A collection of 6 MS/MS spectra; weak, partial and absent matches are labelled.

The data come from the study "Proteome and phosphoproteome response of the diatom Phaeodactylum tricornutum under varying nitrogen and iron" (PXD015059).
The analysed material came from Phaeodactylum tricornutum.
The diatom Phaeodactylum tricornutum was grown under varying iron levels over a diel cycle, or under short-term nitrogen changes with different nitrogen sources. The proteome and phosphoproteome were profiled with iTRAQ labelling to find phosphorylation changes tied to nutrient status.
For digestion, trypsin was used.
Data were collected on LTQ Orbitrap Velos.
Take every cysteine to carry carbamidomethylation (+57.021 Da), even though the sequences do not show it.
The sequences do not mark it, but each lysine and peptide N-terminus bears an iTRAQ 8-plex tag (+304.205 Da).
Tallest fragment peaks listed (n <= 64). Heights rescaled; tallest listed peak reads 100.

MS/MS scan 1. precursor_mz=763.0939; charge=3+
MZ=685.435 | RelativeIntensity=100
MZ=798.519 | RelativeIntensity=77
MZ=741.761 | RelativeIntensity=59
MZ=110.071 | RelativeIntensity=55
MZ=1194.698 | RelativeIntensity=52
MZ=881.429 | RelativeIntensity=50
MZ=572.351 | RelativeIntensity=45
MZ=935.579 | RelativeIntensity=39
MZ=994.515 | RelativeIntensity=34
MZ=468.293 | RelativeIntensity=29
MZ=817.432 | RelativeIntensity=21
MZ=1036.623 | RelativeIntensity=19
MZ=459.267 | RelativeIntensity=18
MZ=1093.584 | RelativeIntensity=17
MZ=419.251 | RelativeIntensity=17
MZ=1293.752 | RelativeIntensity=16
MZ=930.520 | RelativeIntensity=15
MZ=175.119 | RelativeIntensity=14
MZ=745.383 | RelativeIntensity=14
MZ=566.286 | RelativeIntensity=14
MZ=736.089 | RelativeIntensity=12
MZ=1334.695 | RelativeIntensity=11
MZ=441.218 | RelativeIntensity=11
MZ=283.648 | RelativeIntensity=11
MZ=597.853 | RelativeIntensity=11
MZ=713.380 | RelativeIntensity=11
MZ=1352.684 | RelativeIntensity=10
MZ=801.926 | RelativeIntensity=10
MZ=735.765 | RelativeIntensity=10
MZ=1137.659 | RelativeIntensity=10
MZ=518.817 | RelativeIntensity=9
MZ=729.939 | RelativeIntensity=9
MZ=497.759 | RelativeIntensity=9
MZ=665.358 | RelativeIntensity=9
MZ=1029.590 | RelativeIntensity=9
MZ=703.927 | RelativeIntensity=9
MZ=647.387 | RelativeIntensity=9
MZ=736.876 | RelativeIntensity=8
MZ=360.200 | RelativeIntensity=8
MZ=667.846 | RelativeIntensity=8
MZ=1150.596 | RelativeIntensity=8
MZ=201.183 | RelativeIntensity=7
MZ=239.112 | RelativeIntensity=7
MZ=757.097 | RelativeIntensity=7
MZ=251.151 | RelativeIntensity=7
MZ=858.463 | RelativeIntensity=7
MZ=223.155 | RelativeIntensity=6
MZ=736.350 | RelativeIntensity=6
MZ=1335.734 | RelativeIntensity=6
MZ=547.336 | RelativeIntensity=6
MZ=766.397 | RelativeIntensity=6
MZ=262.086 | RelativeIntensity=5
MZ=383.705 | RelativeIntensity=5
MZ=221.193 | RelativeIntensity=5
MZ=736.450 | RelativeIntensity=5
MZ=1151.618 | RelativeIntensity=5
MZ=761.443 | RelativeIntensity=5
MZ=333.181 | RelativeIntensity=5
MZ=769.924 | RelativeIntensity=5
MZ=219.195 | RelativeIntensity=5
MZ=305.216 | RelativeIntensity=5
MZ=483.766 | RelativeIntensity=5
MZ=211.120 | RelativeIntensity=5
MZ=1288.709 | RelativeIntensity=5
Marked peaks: none
Peptide: unidentified

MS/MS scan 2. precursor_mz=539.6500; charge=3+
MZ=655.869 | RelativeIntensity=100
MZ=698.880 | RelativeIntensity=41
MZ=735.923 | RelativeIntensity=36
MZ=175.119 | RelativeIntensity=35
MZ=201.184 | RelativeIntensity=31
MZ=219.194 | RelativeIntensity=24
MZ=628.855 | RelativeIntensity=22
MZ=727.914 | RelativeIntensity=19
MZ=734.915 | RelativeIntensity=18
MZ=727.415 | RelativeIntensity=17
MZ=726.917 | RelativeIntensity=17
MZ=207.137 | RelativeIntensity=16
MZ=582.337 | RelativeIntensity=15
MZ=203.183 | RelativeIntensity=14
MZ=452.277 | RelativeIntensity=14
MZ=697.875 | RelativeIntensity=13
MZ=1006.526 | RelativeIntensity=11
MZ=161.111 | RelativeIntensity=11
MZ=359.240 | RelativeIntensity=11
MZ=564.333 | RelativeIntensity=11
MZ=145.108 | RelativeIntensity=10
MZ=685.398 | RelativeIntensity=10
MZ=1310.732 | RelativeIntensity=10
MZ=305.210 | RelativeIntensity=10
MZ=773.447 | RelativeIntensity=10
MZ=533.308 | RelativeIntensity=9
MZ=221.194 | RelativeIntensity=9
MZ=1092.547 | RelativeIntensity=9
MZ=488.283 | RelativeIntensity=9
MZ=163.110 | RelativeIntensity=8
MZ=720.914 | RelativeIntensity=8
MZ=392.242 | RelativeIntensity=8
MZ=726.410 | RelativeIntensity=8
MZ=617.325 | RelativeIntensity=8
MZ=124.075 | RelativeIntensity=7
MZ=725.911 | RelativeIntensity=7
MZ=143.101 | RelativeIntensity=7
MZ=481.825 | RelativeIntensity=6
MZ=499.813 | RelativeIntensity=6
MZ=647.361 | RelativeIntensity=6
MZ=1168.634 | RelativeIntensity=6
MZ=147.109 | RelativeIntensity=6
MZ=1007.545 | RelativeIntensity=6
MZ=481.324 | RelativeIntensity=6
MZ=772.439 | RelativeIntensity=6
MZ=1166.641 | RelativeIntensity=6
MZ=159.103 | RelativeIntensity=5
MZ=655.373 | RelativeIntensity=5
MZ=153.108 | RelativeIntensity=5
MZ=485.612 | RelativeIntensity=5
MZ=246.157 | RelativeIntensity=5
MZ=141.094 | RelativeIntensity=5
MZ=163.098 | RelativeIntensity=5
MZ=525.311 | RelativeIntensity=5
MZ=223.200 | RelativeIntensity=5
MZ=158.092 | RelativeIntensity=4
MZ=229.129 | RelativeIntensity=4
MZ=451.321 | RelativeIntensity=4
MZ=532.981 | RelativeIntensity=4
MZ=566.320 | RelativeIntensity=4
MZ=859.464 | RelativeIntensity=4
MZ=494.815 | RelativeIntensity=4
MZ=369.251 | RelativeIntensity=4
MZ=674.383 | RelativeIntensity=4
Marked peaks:
175.119  y1+ +R
246.157  y2+ +A
359.240  y3+ +L
488.283  y4+ +E
617.325  y5+ +E
525.311  y6++ +K
582.337  y7++ +N
452.277  b1+ +F
566.320  b2+ +N
499.813  b3++ +K
564.333  b4++ +E
628.855  b5++ +E
685.398  b6++ +L
720.914  b7++ +A
158.092  y1-NH3+
229.129  y2-NH3+
532.981  prec-H2O+++
533.308  prec-NH3+++
305.210  tag ion
Peptide: FNKEELAR via the M+2 peak (0.99)
Monoisotopic mass: 1613.9351 Da; Bonds covered: 7 of 7; Protein match: CREG-like beta-barrel domain-containing protein (PTTT1_LOCUS20272, A0A8J9T292); Organism: Phaeodactylum tricornutum

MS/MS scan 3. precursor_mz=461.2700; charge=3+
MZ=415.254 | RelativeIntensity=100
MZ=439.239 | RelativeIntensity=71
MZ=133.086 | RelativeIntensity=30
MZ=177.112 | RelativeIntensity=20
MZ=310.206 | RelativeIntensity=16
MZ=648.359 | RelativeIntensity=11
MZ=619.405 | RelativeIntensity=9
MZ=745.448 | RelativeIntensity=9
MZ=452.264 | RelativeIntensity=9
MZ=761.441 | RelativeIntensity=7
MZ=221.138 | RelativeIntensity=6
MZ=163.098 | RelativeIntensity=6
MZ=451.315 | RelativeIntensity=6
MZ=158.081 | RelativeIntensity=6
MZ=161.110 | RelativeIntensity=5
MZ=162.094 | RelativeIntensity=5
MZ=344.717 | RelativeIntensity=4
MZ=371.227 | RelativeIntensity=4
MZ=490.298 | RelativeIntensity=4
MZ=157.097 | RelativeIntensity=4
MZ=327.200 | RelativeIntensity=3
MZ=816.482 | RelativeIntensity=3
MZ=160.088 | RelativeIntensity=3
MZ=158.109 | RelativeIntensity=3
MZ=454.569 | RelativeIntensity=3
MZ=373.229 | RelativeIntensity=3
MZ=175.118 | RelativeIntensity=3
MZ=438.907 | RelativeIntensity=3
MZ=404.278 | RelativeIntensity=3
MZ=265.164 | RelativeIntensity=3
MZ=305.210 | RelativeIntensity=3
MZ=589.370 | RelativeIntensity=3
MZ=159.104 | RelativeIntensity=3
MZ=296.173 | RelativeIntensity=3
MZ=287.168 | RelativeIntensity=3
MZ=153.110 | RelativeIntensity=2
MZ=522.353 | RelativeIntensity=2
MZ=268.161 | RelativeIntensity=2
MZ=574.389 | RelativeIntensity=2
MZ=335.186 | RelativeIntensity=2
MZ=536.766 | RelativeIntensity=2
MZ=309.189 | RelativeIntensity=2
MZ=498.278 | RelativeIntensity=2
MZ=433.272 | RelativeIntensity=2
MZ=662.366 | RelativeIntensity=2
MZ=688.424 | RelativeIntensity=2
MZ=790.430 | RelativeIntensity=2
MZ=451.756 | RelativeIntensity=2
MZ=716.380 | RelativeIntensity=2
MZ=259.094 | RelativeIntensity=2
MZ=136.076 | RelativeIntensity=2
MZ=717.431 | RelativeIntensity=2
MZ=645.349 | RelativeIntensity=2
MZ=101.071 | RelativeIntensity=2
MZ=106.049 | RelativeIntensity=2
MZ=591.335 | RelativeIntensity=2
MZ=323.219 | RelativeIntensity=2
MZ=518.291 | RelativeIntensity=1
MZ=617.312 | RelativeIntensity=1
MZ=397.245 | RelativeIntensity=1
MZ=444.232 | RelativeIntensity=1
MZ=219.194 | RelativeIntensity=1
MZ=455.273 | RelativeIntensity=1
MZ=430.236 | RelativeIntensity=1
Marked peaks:
175.118  y1+ +R
490.298  y4+ +TTL
589.370  y5+ +V
717.431  y6+ +Q
433.272  b1+ +Q
591.335  b3+ +TG
662.366  b4+ +A
790.430  b5+ +Q
645.349  b4-NH3+
101.071  imm(Q)
305.210  tag ion
Peptide: QTGAQVTTLR via the M+3 peak (0.70); or other (0.30)

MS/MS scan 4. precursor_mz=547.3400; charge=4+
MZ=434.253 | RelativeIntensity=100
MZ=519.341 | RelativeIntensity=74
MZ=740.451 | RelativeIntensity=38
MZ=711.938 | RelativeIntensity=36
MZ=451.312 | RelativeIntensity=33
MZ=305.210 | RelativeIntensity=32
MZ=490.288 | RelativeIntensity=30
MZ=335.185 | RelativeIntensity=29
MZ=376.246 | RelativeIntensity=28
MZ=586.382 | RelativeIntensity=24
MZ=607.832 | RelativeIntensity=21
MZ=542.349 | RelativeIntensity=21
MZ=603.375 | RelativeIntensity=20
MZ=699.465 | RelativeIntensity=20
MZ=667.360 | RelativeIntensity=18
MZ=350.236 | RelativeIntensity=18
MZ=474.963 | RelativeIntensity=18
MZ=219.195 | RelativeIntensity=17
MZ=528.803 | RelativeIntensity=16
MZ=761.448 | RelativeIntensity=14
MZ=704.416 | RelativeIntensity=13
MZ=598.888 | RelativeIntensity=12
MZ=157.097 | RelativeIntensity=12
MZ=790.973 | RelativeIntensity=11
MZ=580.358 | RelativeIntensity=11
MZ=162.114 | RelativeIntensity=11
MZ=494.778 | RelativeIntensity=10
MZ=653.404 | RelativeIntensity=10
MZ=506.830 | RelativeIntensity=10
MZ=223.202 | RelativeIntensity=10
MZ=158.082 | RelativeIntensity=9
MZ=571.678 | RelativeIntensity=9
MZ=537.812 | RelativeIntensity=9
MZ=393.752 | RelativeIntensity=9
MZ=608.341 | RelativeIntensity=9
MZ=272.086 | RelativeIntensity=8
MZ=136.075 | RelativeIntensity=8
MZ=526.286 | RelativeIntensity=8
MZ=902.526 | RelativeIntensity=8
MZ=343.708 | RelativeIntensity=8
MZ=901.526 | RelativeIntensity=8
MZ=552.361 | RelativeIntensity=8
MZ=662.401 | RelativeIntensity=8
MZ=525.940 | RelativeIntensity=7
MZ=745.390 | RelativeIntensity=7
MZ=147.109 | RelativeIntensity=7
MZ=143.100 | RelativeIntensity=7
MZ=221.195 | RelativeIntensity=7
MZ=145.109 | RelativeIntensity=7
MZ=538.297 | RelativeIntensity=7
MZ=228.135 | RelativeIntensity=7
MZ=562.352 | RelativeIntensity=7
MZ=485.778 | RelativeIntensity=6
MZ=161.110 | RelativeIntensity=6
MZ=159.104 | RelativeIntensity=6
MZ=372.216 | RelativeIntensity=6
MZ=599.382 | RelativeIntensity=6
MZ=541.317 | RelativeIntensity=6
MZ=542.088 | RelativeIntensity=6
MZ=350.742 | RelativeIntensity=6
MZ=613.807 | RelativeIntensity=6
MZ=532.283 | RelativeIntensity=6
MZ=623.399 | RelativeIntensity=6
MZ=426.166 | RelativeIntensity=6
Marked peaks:
451.312  y1+ +K
580.358  y2+ +E
506.830  y3++ +K
542.349  y4++ +A
598.888  y5++ +I
711.938  y7++ +PE
474.963  y7+++
740.451  y8++ +G
790.973  y9++ +T
376.246  b1+ +A
490.288  b2+ +N
603.375  b3+ +L
704.416  b4+ +T
761.448  b5+ +G
562.352  y2-H2O+
542.088  prec-H2O++++
305.210  tag ion
Peptide: ANLTGPEIAKEK via the M+3 peak (0.99)
Monoisotopic mass: 2182.3089 Da; Bonds covered: 10 of 11; Protein match: Uncharacterized protein (PTTT1_LOCUS17549, A0A8J9X3T6); Organism: Phaeodactylum tricornutum

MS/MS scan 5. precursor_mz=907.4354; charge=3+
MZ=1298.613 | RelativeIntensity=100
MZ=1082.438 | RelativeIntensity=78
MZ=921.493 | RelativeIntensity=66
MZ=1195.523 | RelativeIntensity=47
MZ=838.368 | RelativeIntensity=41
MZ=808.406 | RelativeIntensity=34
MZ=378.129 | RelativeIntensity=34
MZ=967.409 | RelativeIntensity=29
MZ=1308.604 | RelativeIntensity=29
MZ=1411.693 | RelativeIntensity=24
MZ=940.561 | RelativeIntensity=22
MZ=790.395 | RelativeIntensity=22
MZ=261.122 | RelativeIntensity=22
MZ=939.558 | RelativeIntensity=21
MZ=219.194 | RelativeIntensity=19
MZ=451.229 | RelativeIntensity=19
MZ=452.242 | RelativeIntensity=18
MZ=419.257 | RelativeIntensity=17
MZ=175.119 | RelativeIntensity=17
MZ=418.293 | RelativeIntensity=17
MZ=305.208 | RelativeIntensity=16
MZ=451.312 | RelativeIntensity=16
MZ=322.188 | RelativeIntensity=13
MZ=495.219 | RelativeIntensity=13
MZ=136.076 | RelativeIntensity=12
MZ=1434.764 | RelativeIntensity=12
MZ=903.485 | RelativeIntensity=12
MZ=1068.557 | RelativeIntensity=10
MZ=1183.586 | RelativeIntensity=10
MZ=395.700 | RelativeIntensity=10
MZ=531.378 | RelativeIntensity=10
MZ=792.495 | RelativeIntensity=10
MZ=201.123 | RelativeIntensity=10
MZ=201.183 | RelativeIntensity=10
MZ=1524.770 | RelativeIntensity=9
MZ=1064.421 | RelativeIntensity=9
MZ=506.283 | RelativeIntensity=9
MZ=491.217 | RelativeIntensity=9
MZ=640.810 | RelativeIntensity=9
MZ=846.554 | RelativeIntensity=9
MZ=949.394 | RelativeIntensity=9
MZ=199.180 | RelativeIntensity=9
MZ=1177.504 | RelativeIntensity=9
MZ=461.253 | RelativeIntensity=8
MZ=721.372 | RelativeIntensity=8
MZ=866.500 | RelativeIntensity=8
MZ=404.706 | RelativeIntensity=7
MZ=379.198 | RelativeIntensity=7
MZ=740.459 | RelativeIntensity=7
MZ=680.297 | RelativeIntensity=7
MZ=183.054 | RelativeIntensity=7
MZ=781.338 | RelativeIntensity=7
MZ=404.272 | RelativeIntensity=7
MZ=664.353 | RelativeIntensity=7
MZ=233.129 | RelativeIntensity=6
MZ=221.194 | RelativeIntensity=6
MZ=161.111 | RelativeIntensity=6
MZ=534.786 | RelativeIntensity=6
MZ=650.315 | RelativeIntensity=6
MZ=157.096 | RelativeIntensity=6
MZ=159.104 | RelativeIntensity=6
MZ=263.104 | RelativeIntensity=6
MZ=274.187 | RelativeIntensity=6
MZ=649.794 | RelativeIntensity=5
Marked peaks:
175.119  y1+ +R
322.188  y2+ +F
451.229  y3+ +E
680.297  y5+ +ND
781.338  y6+ +T
838.368  y7+ +G
967.409  y8+ +E
1082.438  y9+ +D
1195.523  y10+ +I
1308.604  y11+ +L
419.257  b1+ +N
506.283  b2+ +S
664.353  b4+ +GT
721.372  b5+ +G
808.406  b6+ +S
921.493  b7+ +I
1068.557  b8+ +F
1183.586  b9+ +D
1298.613  b10+ +D
1411.693  b11+ +I
1524.770  b12+ +L
949.394  y8-H2O+
1064.421  y9-H2O+
1177.504  y10-H2O+
790.395  b6-H2O+
903.485  b7-H2O+
201.123  internal-SI
263.104  internal-FD
378.129  internal-FDD
Peptide: NSGTGSIFDDILIDEGTNDEFR via the M+1 peak (0.99)
Monoisotopic mass: 2718.2927 Da; Bonds covered: 19 of 21; Protein match: S-formylglutathione hydrolase (PHATRDRAFT_17427, B7FP91); Organism: Phaeodactylum tricornutum

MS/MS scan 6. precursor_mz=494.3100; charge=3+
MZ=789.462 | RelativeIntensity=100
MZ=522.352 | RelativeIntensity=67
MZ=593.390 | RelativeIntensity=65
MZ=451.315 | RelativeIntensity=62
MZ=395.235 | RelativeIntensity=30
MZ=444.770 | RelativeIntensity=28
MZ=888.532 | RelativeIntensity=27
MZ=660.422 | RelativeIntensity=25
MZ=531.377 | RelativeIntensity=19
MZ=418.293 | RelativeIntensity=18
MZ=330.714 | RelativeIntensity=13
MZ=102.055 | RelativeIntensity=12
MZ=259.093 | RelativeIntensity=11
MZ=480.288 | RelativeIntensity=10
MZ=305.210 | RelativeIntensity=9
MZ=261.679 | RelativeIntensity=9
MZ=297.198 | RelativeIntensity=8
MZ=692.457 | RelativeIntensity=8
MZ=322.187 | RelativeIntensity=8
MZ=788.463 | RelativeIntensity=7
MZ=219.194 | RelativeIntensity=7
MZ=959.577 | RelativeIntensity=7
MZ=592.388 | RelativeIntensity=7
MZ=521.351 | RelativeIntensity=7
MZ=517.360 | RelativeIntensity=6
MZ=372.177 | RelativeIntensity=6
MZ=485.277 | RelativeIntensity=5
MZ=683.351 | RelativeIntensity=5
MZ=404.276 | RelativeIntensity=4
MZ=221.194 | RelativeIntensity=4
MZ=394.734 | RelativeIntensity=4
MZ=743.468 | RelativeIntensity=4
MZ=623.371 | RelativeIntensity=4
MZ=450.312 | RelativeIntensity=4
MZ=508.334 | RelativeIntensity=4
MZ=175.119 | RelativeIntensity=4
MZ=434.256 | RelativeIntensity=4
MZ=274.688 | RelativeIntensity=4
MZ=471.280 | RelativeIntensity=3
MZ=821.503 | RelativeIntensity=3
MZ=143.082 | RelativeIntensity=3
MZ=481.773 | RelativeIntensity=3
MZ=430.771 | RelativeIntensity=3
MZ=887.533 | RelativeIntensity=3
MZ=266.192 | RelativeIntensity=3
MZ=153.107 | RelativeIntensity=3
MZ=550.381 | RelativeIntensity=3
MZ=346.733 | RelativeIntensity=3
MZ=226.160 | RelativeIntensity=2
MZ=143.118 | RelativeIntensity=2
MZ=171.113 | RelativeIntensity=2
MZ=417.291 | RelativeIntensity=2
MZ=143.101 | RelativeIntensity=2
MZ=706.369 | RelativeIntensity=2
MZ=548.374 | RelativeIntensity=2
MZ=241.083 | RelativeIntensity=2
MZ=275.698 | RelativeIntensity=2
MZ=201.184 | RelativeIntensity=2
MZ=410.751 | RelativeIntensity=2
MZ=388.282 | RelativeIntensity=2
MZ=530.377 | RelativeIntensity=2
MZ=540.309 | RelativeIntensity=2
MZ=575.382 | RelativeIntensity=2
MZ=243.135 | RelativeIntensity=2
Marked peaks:
451.315  y1+ +K
226.160  y1++
522.352  y2+ +A
261.679  y2++
593.390  y3+ +A
297.198  y3++
692.457  y4+ +V
346.733  y4++
821.503  y5+ +E
418.293  b1+ +I
531.377  b2+ +I
660.422  b3+ +E
789.462  b4+ +E
888.532  b5+ +V
959.577  b6+ +A
575.382  y3-H2O+
143.082  internal-AA
143.118  internal-VA-CO
171.113  internal-VA
241.083  internal-EE-H2O
243.135  internal-IE
259.093  internal-EE
372.177  internal-IEE
102.055  imm(E)
305.210  tag ion
Peptide: IIEEVAAK (0.99)
Monoisotopic mass: 1479.9122 Da; Precursor error: -2.7 ppm; Bonds covered: 7 of 7; Protein match: GLNA, glutamine synthase (GLNA, B7G6Q6); Organism: Phaeodactylum tricornutum